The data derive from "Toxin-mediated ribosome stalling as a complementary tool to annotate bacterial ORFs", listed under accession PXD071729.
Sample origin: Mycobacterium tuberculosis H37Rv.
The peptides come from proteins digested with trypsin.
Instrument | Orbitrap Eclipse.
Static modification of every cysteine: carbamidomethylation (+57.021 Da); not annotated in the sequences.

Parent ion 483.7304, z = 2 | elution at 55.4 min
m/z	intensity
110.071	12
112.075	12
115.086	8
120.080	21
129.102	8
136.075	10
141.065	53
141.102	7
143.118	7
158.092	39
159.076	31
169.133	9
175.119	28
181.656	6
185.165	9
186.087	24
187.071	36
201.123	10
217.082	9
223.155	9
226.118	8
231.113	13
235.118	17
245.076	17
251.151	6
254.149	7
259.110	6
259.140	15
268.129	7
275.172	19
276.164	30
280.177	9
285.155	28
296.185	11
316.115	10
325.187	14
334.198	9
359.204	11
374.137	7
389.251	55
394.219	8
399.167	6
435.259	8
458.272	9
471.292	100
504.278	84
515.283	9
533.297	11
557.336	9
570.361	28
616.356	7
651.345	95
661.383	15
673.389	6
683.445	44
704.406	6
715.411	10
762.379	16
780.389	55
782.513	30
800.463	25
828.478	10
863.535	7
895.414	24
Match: ADEFDITR, 99%
Mods: none
Monoisotopic mass: 965.4454 Da
Precursor error: +0.8 ppm
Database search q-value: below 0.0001
From protein: Putative cytochrome P450 126 (cyp126, P9WPN9)
Location: 341-348
Order taken from the database: none
Interpreted peaks: y5 651.345, y4 504.278, y3 389.251, y6 780.389, y1-NH3 158.092, b2 187.071, a2 159.076, y2 276.164, y1 175.119, y7 895.414, immonium F 120.080, int(DE) 245.076, y6-H2O 762.379, y2-NH3 259.140, b3 316.115, int(DE-CO) 217.082
Probably mixed in: NAVIVPVGAK, 2+, precursor 484.30. Ions: b2 186.087, y3 275.172, b3 285.155, y5 471.292, y6 570.361, y7 683.445, y8 782.513